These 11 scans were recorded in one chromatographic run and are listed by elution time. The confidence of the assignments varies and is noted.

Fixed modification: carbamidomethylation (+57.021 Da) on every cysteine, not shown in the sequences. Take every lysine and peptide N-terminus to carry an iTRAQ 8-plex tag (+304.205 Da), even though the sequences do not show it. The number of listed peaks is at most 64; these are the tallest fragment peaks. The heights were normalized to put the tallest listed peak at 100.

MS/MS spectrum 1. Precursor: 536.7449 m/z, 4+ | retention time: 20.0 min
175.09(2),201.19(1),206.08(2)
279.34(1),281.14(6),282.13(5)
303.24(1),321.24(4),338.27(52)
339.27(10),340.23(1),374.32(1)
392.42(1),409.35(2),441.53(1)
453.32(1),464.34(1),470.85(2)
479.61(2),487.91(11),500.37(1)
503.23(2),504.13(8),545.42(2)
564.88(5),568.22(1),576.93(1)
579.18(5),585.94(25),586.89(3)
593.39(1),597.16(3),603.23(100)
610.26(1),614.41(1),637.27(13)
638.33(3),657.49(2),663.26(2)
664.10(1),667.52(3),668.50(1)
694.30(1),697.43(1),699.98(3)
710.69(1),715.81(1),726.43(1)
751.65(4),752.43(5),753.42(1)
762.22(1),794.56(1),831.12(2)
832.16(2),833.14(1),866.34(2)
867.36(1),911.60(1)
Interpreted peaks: {"338.27": "y2", "487.91": "y7^2", "470.85": "b5^2", "585.94": "b7^2", "667.52": "b8^2", "321.24": "y2-NH3", "603.23": "y9^2 or b12^3"}
Suggested sequence: SW[Dioxidation]SSRDDYSRDDYR (prob. 90%)

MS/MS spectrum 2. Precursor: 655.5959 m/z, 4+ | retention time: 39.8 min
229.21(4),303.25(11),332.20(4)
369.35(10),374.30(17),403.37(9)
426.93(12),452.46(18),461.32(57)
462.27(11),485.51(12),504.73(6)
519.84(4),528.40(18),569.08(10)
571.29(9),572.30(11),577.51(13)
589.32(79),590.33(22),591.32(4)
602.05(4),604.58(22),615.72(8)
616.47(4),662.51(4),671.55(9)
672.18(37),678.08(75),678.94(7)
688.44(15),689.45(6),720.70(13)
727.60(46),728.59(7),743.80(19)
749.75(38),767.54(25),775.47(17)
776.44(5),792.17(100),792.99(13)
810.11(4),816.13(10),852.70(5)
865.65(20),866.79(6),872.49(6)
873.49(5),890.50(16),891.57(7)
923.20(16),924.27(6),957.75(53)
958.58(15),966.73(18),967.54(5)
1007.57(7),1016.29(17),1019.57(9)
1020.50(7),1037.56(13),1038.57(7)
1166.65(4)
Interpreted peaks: {"303.25": "y2", "374.30": "y3", "461.32": "y4", "589.32": "y5", "688.44": "y6", "775.47": "y7", "890.50": "y8", "1037.56": "y9", "1166.65": "y10", "369.35": "b1^2", "852.70": "b2", "426.93": "b2^2", "569.08": "b5^2", "604.58": "b6^2", "678.08": "b7^2", "727.60": "b8^2", "792.17": "b9^2", "865.65": "b10^2", "923.20": "b11^2", "966.73": "b12^2", "1016.29": "b13^2", "571.29": "y5-H2O", "572.30": "y5-NH3", "872.49": "y8-H2O", "1019.57": "y9-H2O", "957.75": "b12-H2O^2", "462.27": "y4+i", "590.33": "y5+i", "689.45": "y6+i", "776.44": "y7+i", "1038.57": "y9+i"}
Suggested sequence: KN[Deamidated]GVQAM[Oxidation]VEFDSVQSAQR (prob. 98%)

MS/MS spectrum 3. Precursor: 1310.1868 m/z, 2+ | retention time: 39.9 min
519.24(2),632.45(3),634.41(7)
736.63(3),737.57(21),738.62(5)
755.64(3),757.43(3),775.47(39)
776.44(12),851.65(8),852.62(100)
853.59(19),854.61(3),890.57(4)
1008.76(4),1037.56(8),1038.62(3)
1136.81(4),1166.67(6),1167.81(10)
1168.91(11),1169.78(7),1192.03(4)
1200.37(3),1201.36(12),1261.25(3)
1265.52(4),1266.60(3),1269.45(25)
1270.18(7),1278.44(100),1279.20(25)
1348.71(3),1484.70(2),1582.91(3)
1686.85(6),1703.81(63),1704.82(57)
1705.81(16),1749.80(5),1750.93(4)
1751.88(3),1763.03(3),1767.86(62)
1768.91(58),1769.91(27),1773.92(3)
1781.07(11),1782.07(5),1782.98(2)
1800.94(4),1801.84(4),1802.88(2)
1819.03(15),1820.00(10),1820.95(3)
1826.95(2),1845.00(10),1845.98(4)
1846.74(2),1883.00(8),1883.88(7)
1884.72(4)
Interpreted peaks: {"775.47": "y7", "890.57": "y8", "1037.56": "y9", "519.24": "y9^2", "1166.67": "y10", "1265.52": "y11", "1767.86": "y16", "1883.00": "y17", "737.57": "b1", "852.62": "b2", "1008.76": "b4", "1136.81": "b5", "1582.91": "b9", "1845.00": "b11", "757.43": "y7-H2O", "1749.80": "y16-H2O", "1826.95": "b11-H2O", "738.62": "b1+i", "776.44": "y7+i", "853.59": "b2+i", "1038.62": "y9+i", "1266.60": "y11+i", "1768.91": "y16+i", "1845.98": "b11+i", "1883.88": "y17+i"}
Suggested sequence: KN[Deamidated]GVQAM[Oxidation]VEFDSVQSAQR (prob. 99%)

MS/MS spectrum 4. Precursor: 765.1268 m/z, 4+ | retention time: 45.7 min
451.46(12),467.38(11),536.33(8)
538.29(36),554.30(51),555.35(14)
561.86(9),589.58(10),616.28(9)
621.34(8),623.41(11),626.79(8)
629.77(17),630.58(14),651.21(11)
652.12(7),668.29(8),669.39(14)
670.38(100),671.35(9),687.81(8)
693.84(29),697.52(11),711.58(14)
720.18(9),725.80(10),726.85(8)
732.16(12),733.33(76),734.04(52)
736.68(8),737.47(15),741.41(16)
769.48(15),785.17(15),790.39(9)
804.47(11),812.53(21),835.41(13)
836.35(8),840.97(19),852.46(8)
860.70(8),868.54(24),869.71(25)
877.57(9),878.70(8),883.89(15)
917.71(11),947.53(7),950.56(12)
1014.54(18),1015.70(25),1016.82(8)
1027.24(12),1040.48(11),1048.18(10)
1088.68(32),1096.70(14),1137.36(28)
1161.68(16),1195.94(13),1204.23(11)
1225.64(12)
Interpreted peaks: {"451.46": "y1", "538.29": "y2", "852.46": "y5", "1015.70": "y6", "869.71": "y12^2", "1048.18": "y15^2", "1096.70": "y16^2", "670.38": "b3", "769.48": "b4", "1204.23": "b18^2", "860.70": "y12-H2O^2", "741.41": "a4", "671.35": "b3+i", "1016.82": "y6+i"}
Suggested sequence: SYDVPPPPM[Dioxidation]EPDHPFYSNISK (prob. 85%)

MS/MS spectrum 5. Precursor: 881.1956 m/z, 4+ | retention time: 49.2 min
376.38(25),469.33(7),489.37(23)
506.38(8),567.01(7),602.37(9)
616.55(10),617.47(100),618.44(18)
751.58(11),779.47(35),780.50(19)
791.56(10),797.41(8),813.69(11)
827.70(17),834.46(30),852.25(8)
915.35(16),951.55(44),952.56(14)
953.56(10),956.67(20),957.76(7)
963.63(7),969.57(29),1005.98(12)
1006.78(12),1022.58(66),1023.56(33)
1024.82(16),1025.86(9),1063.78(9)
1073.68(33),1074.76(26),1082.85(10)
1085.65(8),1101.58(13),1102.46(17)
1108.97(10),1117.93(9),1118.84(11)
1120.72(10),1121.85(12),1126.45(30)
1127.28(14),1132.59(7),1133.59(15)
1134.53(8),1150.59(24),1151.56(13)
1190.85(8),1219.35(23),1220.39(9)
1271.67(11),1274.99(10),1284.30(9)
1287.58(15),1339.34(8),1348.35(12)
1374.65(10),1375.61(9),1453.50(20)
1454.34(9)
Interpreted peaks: {"779.47": "y5", "951.55": "y7", "1022.58": "y8", "1150.59": "y9", "1287.58": "y10", "1374.65": "y11", "1082.85": "y15^2", "1126.45": "y16^2", "1190.85": "y17^2", "1219.35": "y18^2", "1348.35": "y20^2", "1453.50": "y22^2", "376.38": "b1", "489.37": "b2", "617.47": "b3", "827.70": "b5", "956.67": "b6", "1085.65": "b7", "1271.67": "b9", "834.46": "b17^3", "602.37": "y4-NH3", "1132.59": "y9-H2O", "1133.59": "y9-NH3", "567.01": "y9-H2O^2", "1073.68": "y15-H2O^2", "1339.34": "y20-H2O^2", "618.44": "b3+i", "780.50": "y5+i", "952.56": "y7+i", "957.76": "b6+i", "1023.56": "y8+i", "1134.53": "y9-NH3+i", "1151.56": "y9+i", "1375.61": "y11+i"}
Suggested sequence: ALQPLEEGESEEKVSHQAGDCW[Dioxidation]LIR (prob. 85%)

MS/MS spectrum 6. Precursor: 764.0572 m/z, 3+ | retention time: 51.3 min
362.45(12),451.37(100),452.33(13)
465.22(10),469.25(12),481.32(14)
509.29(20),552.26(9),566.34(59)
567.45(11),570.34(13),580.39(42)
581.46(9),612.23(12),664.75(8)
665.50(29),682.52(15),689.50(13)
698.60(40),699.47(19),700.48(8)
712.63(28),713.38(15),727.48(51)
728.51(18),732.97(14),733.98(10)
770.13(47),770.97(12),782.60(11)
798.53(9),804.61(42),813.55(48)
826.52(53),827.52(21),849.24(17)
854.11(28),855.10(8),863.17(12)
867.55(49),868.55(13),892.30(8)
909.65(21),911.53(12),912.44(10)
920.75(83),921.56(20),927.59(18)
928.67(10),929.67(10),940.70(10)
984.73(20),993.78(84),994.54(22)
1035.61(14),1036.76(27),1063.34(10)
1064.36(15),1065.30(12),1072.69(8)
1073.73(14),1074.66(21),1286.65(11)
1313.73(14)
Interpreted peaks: {"451.37": "y1", "566.34": "y2", "665.50": "y3", "867.55": "y5", "682.52": "y9^2", "732.97": "y10^2", "782.60": "y11^2", "509.29": "b2", "580.39": "b3", "727.48": "b4", "826.52": "b5", "927.59": "b6", "1074.66": "b7", "1286.65": "b9", "712.63": "b10^2", "770.13": "b11^2", "813.55": "b12^2", "863.17": "b13^2", "920.75": "b14^2", "804.61": "b12-H2O^2", "854.11": "b13-H2O^2", "911.53": "b14-H2O^2", "481.32": "a2", "798.53": "a5", "452.33": "y1+i", "567.45": "y2+i", "581.46": "b3+i", "728.51": "b4+i", "827.52": "b5+i", "868.55": "y5+i", "928.67": "b6+i"}
Suggested sequence: GFAFVTFDD[Dehydrated]HDSVDK (prob. 45%); GFAFVTFD[Dehydrated]DHDSVDK (prob. 45%)
Too few site-determining ions to place the modification firmly.

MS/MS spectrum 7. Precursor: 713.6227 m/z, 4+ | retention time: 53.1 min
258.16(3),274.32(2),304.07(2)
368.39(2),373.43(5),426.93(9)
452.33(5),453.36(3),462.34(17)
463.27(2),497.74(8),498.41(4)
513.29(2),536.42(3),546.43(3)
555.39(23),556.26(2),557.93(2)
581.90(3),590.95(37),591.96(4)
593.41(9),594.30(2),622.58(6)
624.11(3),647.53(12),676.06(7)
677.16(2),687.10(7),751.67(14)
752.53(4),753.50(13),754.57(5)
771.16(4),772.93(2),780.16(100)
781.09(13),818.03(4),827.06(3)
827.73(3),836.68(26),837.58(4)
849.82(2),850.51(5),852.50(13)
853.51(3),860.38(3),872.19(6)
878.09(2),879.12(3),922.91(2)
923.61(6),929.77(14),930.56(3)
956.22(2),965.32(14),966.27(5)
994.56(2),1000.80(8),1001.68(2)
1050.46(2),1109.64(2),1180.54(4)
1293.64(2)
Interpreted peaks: {"274.32": "y2", "373.43": "y3", "536.42": "y4", "593.41": "y5", "622.58": "y7^2", "687.10": "y8^2", "751.67": "y9^2", "780.16": "y10^2", "836.68": "y11^2", "872.19": "y12^2", "929.77": "y13^2", "965.32": "y14^2", "1000.80": "y15^2", "452.33": "b1", "753.50": "b4", "852.50": "b5", "426.93": "b5^2", "923.61": "b6", "462.34": "b6^2", "994.56": "b7", "1109.64": "b8", "555.39": "b8^2", "1180.54": "b9", "590.95": "b9^2", "647.53": "b10^2", "676.06": "b11^2", "594.30": "y5+i", "754.57": "b4+i", "853.51": "b5+i"}
Suggested sequence: M[Oxidation]ATEVAADALGEEW[Dioxidation]KGYVVR (prob. 90%)

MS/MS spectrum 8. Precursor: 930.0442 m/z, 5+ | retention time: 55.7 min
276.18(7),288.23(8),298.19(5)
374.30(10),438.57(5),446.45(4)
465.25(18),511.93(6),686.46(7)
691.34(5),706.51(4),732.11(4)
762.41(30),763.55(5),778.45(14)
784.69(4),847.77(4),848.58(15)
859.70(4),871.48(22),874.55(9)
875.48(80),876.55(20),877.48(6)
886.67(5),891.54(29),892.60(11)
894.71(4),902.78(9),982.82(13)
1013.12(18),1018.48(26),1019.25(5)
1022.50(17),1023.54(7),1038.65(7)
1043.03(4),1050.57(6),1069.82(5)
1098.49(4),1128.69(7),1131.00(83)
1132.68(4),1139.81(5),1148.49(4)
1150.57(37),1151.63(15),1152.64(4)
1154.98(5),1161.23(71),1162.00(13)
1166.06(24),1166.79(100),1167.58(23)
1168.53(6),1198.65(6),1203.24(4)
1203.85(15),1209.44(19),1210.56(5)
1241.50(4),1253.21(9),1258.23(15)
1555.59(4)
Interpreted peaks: {"288.23": "y2", "1018.48": "y23^3", "1258.23": "y29^3", "465.25": "b1", "691.34": "b3", "762.41": "b4", "875.48": "b5", "1022.50": "b6", "1150.57": "b7", "763.55": "b4+i", "876.55": "b5+i", "1023.54": "b6+i", "1151.63": "b7+i"}
Suggested sequence: CPEALFQPSFLGM[Dioxidation]ESCGIHETTFNSIM[Oxidation]KCDVDIR (prob. 25%); CPEALFQP[Oxidation]SFLGM[Dioxidation]ESCGIHETTFNSIMKCDVDIR (prob. 5%)
Too few site-determining ions to place the modification firmly.

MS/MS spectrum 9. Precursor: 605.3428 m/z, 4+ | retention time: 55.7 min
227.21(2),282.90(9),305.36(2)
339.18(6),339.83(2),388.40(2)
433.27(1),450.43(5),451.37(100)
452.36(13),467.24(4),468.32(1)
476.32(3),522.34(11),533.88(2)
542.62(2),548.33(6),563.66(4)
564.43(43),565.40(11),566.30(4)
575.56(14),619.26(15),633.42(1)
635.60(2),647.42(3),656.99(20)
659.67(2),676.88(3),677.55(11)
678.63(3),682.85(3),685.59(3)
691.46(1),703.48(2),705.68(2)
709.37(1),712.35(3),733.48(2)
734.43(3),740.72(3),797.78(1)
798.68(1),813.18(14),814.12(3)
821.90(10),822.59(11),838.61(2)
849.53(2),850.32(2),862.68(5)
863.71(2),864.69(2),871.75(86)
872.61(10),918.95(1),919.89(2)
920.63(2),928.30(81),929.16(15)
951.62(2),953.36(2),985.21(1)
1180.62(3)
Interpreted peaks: {"451.37": "y1", "564.43": "y2", "282.90": "y2^2", "677.55": "y3", "733.48": "y10^2", "712.35": "b3", "685.59": "b8^2", "821.90": "b11^2", "871.75": "b12^2", "928.30": "b13^2", "813.18": "b11-H2O^2", "452.36": "y1+i", "565.40": "y2+i", "678.63": "y3+i"}
Suggested sequence: M[Dioxidation]DELQLFRGDTVLLK (prob. 90%)

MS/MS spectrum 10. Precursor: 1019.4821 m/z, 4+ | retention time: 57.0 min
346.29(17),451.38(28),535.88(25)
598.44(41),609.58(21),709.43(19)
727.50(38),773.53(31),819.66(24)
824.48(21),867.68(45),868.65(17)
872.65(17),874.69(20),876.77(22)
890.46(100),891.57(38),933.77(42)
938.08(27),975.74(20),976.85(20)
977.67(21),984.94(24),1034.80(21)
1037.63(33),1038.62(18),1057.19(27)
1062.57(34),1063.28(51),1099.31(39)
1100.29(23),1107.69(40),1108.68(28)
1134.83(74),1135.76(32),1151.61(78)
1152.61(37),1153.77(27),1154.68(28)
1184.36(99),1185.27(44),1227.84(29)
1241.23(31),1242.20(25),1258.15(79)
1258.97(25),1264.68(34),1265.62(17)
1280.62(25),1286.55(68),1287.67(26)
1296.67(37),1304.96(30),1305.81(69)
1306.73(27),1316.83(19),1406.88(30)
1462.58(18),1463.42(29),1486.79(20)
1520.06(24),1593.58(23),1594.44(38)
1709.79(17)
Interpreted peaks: -
Suggested sequence: none found

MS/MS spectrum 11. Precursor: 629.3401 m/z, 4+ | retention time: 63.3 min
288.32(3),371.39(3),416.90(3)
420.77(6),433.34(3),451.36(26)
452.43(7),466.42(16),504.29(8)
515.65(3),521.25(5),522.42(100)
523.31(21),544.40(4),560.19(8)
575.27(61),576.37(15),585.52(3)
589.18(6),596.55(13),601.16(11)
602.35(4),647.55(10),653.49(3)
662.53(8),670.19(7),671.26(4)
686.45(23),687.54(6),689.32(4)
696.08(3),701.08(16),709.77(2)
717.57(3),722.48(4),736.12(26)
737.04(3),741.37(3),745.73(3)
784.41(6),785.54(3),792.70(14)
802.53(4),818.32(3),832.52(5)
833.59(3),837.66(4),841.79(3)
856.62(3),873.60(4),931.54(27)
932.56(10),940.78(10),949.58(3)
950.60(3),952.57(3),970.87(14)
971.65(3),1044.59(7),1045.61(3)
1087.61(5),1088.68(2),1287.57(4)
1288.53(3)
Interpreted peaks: -
Suggested sequence: unknown

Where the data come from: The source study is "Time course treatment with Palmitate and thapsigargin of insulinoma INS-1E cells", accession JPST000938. The specimen is from Rattus rattus. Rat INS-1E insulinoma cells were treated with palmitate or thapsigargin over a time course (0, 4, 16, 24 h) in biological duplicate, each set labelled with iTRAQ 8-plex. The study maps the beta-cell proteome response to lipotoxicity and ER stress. Sample details: material: INS-1E insulinoma cells; strain: INS-1E. The proteins had been digested by trypsin. Peptides were fragmented with CID and the spectra were recorded on LTQ Orbitrap Velos. Low-resolution MS/MS; allow 0.5 m/z on fragment masses.